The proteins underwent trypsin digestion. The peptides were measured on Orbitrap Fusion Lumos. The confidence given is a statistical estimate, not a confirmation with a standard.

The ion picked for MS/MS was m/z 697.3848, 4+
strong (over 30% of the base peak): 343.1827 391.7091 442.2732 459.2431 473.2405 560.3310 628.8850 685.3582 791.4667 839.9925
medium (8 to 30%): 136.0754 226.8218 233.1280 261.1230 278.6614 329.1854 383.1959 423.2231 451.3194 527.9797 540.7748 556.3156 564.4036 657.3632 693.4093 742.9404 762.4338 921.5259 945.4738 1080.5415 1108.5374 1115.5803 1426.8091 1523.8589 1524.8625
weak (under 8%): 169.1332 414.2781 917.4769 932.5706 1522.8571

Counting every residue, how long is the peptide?
Length: 19 residues.

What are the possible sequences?
1. [+304.2071]-HNEPYYPPVEPARPVGDLK[+304.2071] [0.99]

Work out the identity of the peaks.
136.08 = immonium Y, 233.13 = internal-PY-CO, 261.12 = internal-PY, 278.66 = b_2++, 343.18 = b_3++, 383.20 = b_4-NH3++, 391.71 = b_4++, 414.28 = a_1, 423.22 = internal-PPVE, 442.27 = b_1, 451.32 = y_1, 473.24 = b_5++, 527.98 = y_12+++, 556.32 = b_2, 560.33 = y_13+++, 564.40 = y_2, 628.89 = y_9++, 657.36 = a_3, 685.36 = b_3, 693.41 = y_10++, 742.94 = y_11++, 791.47 = y_12++, 839.99 = y_13++, 917.48 = a_5, 921.53 = y_14++, 932.57 = y_6, 945.47 = b_5, 1080.54 = a_6, 1108.54 = b_6

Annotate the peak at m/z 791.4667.
Identity of m/z 791.4667: y_12++ - the last 12 residues (PVEPARPVGDLK), charge 2+.